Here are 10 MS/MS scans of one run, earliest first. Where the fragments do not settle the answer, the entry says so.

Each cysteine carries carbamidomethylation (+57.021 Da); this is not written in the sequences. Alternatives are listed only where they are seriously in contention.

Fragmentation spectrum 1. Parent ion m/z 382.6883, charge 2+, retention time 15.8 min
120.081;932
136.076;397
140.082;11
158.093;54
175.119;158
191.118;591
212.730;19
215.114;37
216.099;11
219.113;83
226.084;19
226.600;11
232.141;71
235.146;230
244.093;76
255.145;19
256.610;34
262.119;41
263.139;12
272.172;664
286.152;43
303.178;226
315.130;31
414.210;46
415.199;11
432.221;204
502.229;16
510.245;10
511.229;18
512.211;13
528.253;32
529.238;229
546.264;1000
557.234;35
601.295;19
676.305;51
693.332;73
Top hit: AFNEAGR
Estimated confidence: high
Molecular formula: C32H49N11O11
Fragment annotation:
546.264,y5
120.081,imm F
191.118,a2
529.238,y5-NH3
303.178,y3
432.221,y4
175.119,y1
219.113,b2
244.093,NE internal
693.332,y6
232.141,y2
158.093,y1-NH3
676.305,y6-NH3
414.210,y4-H2O
286.152,y3-NH3
262.119,FN internal
215.114,y2-NH3
528.253,y5-H2O
315.130,NEA internal
226.084,NE-H2O internal
216.099,NE-CO internal
415.199,y4-NH3

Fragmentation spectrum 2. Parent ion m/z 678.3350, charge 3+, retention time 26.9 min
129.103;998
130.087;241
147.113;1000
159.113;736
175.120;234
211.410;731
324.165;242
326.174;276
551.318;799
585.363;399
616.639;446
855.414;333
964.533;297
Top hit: SVHTYHSEGAGGGHAPDLLK
Estimated confidence: low
Fragment annotation:
147.113,y1
129.103,y1-H2O
159.113,a2
585.363,y5
855.414,y17++
964.533,y10
326.174,PDL internal
324.165,b3
130.087,y1-NH3

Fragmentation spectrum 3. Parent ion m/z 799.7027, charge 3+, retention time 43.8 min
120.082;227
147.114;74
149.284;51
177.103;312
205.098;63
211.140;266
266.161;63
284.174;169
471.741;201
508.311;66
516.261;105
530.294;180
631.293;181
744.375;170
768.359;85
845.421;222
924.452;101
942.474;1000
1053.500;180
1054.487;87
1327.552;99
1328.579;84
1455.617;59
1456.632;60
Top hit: GFM(+15.99)TTIHSYTGDQPTLDTMHK
Estimated confidence: fairly high
Molecular formula: C103H157N27O35S2
Fragment annotation:
942.474,y8
177.103,a2
120.082,imm F
845.421,y7
471.741,y8++
631.293,y5
1053.500,y9-NH3
744.375,y6
284.174,y2
516.261,y4
924.452,y8-H2O
1327.552,b12
147.114,y1
205.098,b2
266.161,y2-H2O
1456.632,b13 13C
1455.617,b13

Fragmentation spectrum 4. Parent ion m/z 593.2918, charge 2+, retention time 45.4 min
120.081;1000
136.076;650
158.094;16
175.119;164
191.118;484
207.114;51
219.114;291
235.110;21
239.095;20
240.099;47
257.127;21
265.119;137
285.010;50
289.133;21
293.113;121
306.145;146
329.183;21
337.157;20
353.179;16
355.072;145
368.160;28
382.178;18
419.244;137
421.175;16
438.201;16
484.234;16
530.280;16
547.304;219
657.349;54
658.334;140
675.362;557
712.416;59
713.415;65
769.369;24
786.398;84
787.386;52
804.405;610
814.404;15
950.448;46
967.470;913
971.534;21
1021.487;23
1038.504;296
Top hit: FAYEQQLMR
Estimated confidence: high
Molecular formula: C53H80N14O15S
Fragment annotation:
120.081,imm F
967.470,y7
136.076,imm Y
804.405,y6
675.362,y5
191.118,a2
1038.504,y8
219.114,b2
547.304,y4
175.119,y1
658.334,y5-NH3
419.244,y3
265.119,YE-CO internal
293.113,YE internal
786.398,y6-H2O
207.114,AY-CO internal
950.448,y7-NH3
1021.487,y8-NH3
257.127,QQ internal
289.133,y2-NH3
235.110,AY internal
382.178,b3
530.280,y4-NH3
421.175,YEQ internal
484.234,y7++
158.094,y1-NH3

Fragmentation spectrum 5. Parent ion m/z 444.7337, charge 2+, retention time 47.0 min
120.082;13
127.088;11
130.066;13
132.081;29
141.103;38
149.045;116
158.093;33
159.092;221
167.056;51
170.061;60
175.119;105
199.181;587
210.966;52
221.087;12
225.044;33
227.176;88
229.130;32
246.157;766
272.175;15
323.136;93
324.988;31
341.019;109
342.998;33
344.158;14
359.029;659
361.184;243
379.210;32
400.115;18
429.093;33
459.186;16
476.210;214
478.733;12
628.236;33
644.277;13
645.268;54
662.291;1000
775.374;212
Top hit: LLWDDAR
Estimated confidence: high
Molecular formula: C40H61N11O12
Fragment annotation:
662.291,y5
246.157,y2
199.181,a2
361.184,y3
159.092,imm W
476.210,y4
775.374,y6
175.119,y1
323.136,y5-NH3++
227.176,b2
645.268,y5-NH3
158.093,y1-NH3
229.130,y2-NH3
459.186,y4-NH3
344.158,y3-NH3
644.277,y5-H2O

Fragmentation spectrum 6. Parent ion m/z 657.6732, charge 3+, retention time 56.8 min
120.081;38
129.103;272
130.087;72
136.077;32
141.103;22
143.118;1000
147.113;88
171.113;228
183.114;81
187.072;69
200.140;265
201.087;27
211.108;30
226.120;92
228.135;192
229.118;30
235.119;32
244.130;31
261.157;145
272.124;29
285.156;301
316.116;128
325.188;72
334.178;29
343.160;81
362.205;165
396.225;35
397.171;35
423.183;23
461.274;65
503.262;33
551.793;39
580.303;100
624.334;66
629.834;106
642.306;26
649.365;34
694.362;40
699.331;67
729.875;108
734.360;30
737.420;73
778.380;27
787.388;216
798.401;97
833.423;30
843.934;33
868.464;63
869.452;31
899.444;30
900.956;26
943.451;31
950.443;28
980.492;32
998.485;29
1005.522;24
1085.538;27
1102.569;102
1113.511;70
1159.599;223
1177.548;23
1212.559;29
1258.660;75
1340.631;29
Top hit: GINLDAEVGPHMLYVTNK
Estimated confidence: high
Molecular formula: C87H139N23O27S
Fragment annotation:
143.118,a2
285.156,b3
129.103,y1-H2O
200.140,IN-CO internal
171.113,b2
1159.599,y10
787.388,y14++
228.135,IN internal
362.205,y3
261.157,y2
316.116,DAE internal
729.875,y13++
629.834,y11++
1102.569,y9
580.303,y10++
147.113,y1
343.160,NLD internal
1258.660,y11
737.420,y6
130.087,y1-NH3
187.072,DA internal
624.334,y5
461.274,y4
868.464,y7
694.362,y12++
551.793,y9++
503.262,y8++
843.934,y15++
136.077,imm Y
235.119,PH internal
244.130,y2-NH3
229.118,LD internal
778.380,y14-H2O++
1085.538,b11-H2O
201.087,AE internal
642.306,PHMLY internal
900.956,y16++
1005.522,y8
423.183,GPHM internal

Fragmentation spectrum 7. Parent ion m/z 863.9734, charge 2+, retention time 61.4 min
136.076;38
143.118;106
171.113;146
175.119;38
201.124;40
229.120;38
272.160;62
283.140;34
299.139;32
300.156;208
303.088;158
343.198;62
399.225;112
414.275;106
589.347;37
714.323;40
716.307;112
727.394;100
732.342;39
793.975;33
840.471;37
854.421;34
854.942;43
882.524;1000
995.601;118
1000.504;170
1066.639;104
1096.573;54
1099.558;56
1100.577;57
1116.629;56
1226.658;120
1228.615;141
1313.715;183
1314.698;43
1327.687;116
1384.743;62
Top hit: SAIAASCAIPPVFAPVR
Estimated confidence: high
Molecular formula: C78H127N21O21S
Fragment annotation:
882.524,y8
1313.715,y12
1226.658,y11
995.601,y9
1066.639,y10
343.198,b4
272.160,b3
1384.743,y13
714.323,b8-H2O
732.342,b8
175.119,y1
589.347,y5

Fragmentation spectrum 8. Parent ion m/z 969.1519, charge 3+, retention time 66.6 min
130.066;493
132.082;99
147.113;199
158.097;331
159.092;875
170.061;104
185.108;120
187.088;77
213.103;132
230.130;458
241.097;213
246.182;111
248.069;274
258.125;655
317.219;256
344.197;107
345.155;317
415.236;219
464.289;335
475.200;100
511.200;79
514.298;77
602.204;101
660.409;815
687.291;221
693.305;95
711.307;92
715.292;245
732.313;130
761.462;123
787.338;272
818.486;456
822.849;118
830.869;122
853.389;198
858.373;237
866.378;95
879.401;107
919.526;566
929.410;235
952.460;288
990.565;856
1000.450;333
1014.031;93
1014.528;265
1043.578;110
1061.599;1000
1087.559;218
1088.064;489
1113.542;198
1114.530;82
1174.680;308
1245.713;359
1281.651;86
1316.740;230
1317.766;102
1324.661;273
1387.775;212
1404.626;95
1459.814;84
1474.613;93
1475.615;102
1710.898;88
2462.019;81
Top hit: WASCNIFSTQDHAAAAIAATGTPVFAVK
Estimated confidence: high
Molecular formula: C130H197N35O39S
Fragment annotation:
1061.599,y11
159.092,imm W
990.565,y10
660.409,y6
258.125,b2
919.526,y9
1088.064,y22++ 13C
230.130,a2
818.486,y8
1245.713,y13
464.289,y4
345.155,b3
1174.680,y12
248.069,SC internal
1324.661,y26++
317.219,y3
715.292,b6-NH3
1316.740,y14
415.236,PVFA internal
1087.559,y22++
1387.775,y15
147.113,y1
732.313,b6
761.462,y7
830.869,b15++
246.182,y2
1043.578,y11-H2O
344.197,PVF internal
602.204,b5-NH3
475.200,SCNI internal
866.378,b16++
1014.031,y21++
1710.898,y18
1114.530,b22-H2O++

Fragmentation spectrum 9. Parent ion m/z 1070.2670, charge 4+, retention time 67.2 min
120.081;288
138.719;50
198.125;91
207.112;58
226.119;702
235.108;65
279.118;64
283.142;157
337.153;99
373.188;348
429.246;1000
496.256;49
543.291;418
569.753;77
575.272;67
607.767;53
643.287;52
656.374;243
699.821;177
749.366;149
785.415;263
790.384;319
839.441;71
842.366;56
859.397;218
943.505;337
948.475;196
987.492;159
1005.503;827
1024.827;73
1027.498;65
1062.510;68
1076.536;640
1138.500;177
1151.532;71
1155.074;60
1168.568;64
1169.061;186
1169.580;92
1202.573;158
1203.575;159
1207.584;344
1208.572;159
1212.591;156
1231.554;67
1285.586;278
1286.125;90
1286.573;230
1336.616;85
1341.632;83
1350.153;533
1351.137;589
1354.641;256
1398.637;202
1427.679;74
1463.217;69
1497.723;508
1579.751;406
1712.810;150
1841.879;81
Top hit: APANVDHGDNFFLVSQKPGQNVSFEPQFMAGYELNPNAK
Estimated confidence: fairly high
Molecular formula: C192H281N51O59S
Fragment annotation:
429.246,y4
1005.503,y9
226.119,PQ internal
1076.536,y10
1350.153,b25++
1497.723,b14
543.291,y5
1579.751,y14
373.188,PQF internal
1207.584,y11
790.384,y14++
120.081,imm F
785.415,y7
1354.641,y12
656.374,y6
1398.637,b13
948.475,y8
1138.500,b11
699.821,b13++
987.492,y9-H2O
1203.575,b23-NH3++
283.142,PAN internal
1712.810,b16
749.366,b14++
337.153,b4-NH3
198.125,PQ-CO internal
1336.616,y12-H2O
1341.632,b25-NH3++
569.753,b11++
235.108,SF internal
1168.568,b22++
279.118,FM internal
207.112,SF-CO internal
643.287,b12++
496.256,PGQNV internal

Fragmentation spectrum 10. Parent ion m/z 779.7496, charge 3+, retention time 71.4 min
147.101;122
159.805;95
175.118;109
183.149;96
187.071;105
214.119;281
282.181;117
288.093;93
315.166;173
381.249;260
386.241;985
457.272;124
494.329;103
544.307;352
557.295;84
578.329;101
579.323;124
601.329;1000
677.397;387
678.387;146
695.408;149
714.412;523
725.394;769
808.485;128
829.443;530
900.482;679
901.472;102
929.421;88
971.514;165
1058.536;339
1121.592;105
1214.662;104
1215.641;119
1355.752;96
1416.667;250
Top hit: VNTPIAVLLGDGESAADIGSAPAAK
Estimated confidence: high
Molecular formula: C101H169N27O36
Fragment annotation:
601.329,y7
386.241,y4
900.482,y10
829.443,y9
714.412,y8
677.397,b7-H2O
544.307,y6
1058.536,y12
214.119,b2
381.249,PIAV internal
1416.667,y16
315.166,b3
971.514,y11
695.408,b7
678.387,b7-NH3
808.485,b8
579.323,b6-NH3
457.272,y5
282.181,PIA internal
187.071,GE internal
494.329,PIAVL internal
578.329,b6-H2O

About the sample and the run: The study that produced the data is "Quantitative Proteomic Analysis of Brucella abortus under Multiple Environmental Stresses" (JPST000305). Species of origin: Brucella abortus. Cells were washed, sonicated in lysis buffer, then proteins were reduced, alkylated and trypsin-digested in solution. Nano-LC C18, 195 min gradient, Q Exactive HF, data-dependent top-15 HCD, label-free quantification with Proteome Discoverer/SEQUEST. Conditions of this sample: strain: 104-M; material: cells. Enzyme used for proteolysis: trypsin.